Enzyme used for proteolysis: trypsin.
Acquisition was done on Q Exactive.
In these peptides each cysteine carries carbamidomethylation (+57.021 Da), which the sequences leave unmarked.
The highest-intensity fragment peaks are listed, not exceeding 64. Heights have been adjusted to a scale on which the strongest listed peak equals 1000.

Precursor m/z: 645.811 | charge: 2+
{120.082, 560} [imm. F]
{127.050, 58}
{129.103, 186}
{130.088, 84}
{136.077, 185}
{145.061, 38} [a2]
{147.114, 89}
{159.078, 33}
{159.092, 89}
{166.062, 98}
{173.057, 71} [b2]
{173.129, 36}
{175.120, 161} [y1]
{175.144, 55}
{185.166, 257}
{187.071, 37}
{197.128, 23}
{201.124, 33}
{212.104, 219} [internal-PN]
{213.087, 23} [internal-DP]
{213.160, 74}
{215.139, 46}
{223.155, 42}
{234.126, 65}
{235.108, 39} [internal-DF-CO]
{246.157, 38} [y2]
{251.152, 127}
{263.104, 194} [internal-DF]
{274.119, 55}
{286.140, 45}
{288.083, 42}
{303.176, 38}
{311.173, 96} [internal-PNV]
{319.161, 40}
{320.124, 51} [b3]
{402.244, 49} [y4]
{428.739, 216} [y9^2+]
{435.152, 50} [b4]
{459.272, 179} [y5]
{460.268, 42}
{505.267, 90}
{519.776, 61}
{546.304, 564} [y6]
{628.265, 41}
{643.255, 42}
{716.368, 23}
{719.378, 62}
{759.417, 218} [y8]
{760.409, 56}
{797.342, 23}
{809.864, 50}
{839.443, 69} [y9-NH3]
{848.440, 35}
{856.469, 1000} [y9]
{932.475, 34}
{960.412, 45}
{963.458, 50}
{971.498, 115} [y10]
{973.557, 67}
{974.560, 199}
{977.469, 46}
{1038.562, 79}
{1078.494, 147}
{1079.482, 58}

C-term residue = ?
Arginine, i.e. R.

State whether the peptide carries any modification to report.
No.

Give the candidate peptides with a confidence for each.
GDFDPNVSGGVAR (99%)